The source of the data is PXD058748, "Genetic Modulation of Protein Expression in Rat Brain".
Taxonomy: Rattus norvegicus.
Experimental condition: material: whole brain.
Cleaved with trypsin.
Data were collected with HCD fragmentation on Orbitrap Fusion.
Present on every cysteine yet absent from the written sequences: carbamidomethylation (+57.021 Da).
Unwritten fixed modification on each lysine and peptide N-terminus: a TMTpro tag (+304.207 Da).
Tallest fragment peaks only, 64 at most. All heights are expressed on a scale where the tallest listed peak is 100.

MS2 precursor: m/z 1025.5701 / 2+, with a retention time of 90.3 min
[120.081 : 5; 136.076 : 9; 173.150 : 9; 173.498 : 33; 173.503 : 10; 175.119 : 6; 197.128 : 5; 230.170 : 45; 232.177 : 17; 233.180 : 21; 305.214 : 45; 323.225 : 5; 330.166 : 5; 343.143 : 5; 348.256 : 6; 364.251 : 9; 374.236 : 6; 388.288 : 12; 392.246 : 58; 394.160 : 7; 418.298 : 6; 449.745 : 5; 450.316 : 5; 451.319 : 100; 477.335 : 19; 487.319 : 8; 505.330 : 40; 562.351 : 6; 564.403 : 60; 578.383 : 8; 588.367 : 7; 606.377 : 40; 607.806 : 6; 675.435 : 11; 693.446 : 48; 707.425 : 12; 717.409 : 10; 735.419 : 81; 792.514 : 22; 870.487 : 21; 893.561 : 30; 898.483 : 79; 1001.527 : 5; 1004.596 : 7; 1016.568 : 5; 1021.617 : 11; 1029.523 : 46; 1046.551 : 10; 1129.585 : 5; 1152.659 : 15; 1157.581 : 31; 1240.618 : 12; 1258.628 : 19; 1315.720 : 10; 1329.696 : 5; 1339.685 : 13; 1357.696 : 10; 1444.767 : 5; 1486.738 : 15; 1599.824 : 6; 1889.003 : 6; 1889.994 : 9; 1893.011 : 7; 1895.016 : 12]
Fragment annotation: 451.319 [y1 +K]; 564.403 [y2 +L]; 693.446 [y3 +E]; 792.514 [y4 +V]; 893.561 [y5 +T]; 1021.617 [y6 +Q]; 1152.659 [y7 +M]; 1315.720 [y8 +Y]; 1444.767 [y9 +E]; 392.246 [b1 +S]; 505.330 [b2 +L]; 606.377 [b3 +T]; 735.419 [b4 +E]; 898.483 [b5 +Y]; 1029.523 [b6 +M]; 1157.581 [b7 +Q]; 1258.628 [b8 +T]; 1357.696 [b9 +V]; 1486.738 [b10 +E]; 1599.824 [b11 +L]; 675.435 [y3-H2O]; 1004.596 [y6-NH3]; 487.319 [b2-H2O]; 588.367 [b3-H2O]; 717.409 [b4-H2O]; 1240.618 [b8-H2O]; 1339.685 [b9-H2O]; 364.251 [a1]; 477.335 [a2]; 578.383 [a3]; 707.425 [a4]; 870.487 [a5]; 1001.527 [a6]; 1129.585 [a7]; 1329.696 [a9]; 1016.568 [prec-H2O(2+)]; 330.166 [TVE internal]; 394.160 [TEY internal]; 136.076 [Imm-Y]; 305.214 [tag ion]
Match: SLTEYMQTVELK
Probability: 0.99
Formula: C79[13C]14H154N16[15N]4O28S; Backbone bonds with an ion: 11 of 11; Source protein: Kinesin heavy chain isoform 5A (Kif5a, Q6QLM7); Location: 642-653